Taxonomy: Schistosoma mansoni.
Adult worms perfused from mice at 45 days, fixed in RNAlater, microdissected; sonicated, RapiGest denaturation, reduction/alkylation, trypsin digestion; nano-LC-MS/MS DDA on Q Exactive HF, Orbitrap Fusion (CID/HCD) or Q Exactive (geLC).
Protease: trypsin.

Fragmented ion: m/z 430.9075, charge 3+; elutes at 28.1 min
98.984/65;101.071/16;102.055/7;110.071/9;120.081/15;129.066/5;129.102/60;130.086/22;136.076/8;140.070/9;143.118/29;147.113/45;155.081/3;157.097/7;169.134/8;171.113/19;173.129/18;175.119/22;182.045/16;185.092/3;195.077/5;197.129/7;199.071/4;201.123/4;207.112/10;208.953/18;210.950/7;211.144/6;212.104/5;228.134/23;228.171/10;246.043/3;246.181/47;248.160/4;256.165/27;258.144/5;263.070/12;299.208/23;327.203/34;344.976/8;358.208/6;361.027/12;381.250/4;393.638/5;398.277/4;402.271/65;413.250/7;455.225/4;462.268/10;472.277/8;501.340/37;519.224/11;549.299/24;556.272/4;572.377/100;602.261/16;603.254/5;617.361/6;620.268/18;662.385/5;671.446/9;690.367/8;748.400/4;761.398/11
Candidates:
- DM[Oxidation]KQTVAVGVVK - 99%
Calculated monoisotopic mass: 1289.7013 Da
Share of listed intensity explained: 57%
Protein's organism: Schistosoma mansoni
Observed mass: 1289.701 Da
Residues whose order the peaks leave open: D1-M2, K3-Q4
Annotated peaks:
101.071	immonium Q
129.102	y1-H2O
130.086	y1-NH3
147.113	y1
173.129	y3^2+
199.071	b2-CH4SO
228.134	internal AVG
228.171	y2-H2O
246.181	y2
256.165	internal VGV
263.070	b2
327.203	internal VAVG
358.208	internal KQT
402.271	y4
455.225	b4-CH4SO
501.340	y5
519.224	b4
556.272	b5-CH4SO
572.377	y6
602.261	b5-H2O
620.268	b5
671.446	y7